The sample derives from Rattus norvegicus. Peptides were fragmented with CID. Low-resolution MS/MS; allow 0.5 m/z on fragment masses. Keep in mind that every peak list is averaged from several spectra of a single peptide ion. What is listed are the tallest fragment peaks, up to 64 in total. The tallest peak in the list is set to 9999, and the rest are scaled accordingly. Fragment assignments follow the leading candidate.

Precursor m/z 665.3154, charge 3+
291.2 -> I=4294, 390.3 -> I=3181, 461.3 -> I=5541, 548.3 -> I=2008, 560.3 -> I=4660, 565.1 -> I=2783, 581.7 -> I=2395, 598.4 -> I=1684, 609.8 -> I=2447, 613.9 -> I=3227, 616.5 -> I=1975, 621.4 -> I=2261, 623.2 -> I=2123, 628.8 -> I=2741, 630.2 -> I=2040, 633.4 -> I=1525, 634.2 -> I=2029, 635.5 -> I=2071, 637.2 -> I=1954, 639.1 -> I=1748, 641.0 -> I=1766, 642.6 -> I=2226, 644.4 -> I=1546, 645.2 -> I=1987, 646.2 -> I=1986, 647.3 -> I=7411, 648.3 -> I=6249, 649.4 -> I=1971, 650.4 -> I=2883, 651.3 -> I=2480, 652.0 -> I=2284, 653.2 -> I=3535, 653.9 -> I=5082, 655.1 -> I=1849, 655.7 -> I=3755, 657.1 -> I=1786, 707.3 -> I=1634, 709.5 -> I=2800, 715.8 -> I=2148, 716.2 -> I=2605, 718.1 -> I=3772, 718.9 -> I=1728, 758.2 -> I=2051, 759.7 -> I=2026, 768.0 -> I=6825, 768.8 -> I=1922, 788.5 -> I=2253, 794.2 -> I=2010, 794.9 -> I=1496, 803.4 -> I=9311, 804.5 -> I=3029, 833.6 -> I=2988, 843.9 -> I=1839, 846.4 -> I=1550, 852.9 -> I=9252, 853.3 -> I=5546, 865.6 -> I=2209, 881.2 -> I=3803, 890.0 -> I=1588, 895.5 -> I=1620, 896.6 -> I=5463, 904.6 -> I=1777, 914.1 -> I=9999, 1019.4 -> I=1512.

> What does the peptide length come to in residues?
Length: 19 residues.

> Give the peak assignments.
291.2,y3 +SGK
390.3,y4 +V
461.3,y5 +A
560.3,y6 +V
833.6,y8 +C(+57.02)L
904.6,y9 +A
716.2,y14^2+
846.4,y16^2+ +TC(+57.02)
890.0,y17^2+ +S
718.1,b13^2+
634.2,b6-NH3

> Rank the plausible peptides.
TNSTC(+57.02)SPNLDAC(+57.02)LVAVSGK
ID confidence: very high